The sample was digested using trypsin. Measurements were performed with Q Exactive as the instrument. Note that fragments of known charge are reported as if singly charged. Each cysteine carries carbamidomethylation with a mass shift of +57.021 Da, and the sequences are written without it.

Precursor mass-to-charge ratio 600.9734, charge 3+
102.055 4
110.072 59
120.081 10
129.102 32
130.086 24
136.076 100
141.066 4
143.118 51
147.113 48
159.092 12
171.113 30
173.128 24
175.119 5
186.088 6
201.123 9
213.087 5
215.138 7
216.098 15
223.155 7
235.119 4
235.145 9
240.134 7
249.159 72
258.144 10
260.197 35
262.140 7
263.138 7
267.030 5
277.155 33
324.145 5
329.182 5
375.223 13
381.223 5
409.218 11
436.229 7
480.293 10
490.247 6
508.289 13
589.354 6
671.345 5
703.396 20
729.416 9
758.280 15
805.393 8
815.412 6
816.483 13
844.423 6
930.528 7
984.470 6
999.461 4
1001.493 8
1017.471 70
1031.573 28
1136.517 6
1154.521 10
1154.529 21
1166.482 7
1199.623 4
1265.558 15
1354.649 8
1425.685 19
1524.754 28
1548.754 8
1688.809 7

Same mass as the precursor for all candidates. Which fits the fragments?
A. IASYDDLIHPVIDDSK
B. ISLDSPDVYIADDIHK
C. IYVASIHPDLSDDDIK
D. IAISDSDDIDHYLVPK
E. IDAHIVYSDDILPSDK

C

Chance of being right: 99%
Fragment annotation:
ion	m/z
Imm-Y	136.08
a2	249.16
y9	1017.47
Imm-H	110.07
int. VA-CO	143.12
y1	147.11
y2	260.20
b2	277.16
y1-H2O	129.10
int. VA	171.11
y14	1524.75
int. SI-CO	173.13
y1-NH3	130.09
y10	1154.53
y13	1425.69
y3	375.22
int. ASIH	409.22
int. VAS	258.14
int. SI	201.12
int. YV-CO	235.15
y12	1354.65
y7	805.39
int. YV	263.14
int. VAS-H2O	240.13
y4	490.25
y10-H2O	1136.52
int. PD	213.09
int. HP	235.12
y9-H2O	999.46